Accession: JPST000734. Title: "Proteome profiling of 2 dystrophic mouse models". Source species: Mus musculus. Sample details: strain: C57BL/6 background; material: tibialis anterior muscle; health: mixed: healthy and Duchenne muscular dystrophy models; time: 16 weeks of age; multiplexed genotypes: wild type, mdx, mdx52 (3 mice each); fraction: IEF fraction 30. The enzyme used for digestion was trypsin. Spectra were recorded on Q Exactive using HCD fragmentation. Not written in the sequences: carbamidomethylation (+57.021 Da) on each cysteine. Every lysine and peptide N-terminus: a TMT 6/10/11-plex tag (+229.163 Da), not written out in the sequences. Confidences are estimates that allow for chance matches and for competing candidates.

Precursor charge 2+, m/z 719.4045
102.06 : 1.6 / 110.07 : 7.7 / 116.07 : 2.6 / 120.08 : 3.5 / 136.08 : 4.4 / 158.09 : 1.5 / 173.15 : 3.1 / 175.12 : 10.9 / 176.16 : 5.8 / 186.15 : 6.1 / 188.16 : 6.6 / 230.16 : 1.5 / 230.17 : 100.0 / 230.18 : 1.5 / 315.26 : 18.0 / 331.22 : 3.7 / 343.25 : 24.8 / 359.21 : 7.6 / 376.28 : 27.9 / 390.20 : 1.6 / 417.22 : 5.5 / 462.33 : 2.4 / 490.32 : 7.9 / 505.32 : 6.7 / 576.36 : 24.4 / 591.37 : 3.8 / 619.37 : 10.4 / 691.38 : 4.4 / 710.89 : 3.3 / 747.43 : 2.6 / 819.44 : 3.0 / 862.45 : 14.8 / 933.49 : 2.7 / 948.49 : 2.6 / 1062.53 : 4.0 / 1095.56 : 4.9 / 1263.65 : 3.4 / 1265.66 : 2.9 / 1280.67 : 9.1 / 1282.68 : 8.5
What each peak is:
imm. E: 102.06
imm. F: 120.08
whole tag: 230.17
a1: 315.26
b1: 343.25
y1: 376.28
a2: 462.33
b2: 490.32
y2: 505.32
y3: 576.36
a3: 591.37
b3: 619.37
y4: 691.38
p-NH3^2: 710.89
b4: 747.43
y5: 819.44
b5: 862.45
b6: 933.49
y6: 948.49
b7: 1062.53
y7: 1095.56
Proposed sequence: LFEQDAEK
Confidence: very strong
Competing matches: n/a
Mods: only the fixed ones; Formula: C59[13C]8H106N12[15N]2O20; Precursor error: +1.9 ppm; Intensity explained: 74%; Backbone bonds with an ion: 7 of 7; Measured neutral mass: 1436.794 Da